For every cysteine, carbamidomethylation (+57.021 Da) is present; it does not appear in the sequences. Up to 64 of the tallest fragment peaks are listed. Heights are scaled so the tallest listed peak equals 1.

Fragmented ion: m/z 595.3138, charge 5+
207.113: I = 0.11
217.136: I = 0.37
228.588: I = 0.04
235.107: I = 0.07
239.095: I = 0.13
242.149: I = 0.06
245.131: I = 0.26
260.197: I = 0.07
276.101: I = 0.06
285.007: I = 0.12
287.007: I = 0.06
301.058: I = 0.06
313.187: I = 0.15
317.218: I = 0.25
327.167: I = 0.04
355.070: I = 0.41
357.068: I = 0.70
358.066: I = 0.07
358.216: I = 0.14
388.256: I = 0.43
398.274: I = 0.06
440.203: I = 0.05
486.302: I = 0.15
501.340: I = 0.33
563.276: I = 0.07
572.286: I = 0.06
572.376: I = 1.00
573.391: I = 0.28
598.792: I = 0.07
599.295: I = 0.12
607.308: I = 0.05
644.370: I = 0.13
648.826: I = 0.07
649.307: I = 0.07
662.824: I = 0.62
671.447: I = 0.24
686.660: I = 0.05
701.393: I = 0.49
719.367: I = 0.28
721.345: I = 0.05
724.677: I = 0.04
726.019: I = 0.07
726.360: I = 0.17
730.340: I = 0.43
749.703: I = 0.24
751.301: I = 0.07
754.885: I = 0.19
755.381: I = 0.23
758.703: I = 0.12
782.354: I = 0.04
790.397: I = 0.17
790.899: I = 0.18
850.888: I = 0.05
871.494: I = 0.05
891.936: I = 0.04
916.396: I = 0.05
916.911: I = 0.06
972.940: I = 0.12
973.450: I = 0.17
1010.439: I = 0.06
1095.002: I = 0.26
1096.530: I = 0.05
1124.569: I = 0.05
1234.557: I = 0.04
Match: MLLMHSNNREDIKEAYAGDIVALAGLK
How sure: fairly confident
Theoretical neutral mass: 2971.5259 Da
Error: +2.2 ppm
Share of listed intensity explained: 38%
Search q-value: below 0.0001
Species: Caulobacter vibrioides
Observed mass: 2971.533 Da
Residues the ladder does not order: M1-L2, M4-A15, A17-D19, L26-K27
Fragment ions:
y6	572.376
b19+++	730.340
y4	388.256
a2	217.136
y5	501.340
b2	245.131
b19++	1095.002
y3	317.218
y7	671.447
int(ALAG)	313.187
b3	358.216
y2	260.197
b16+++	649.307
int(LAG)	242.149
b15++	891.936
Probably co-isolated: LRDADAAAGHFAQIAAVGASPITR (4+, m/z 595.57): y4 486.302, y6 644.370, y7 701.393, y9 871.494

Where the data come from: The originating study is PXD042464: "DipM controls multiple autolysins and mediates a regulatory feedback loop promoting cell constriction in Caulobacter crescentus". The sample was obtained from Caulobacter vibrioides. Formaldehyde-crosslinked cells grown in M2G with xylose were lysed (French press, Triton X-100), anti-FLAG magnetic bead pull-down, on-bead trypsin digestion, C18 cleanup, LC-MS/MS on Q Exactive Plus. The sample: strain: NA1000 derivative; material: cells; extract: anti-FLAG co-immunoprecipitation after formaldehyde crosslinking. For digestion, trypsin was used. Instrument: Q Exactive Plus (fragmentation by HCD).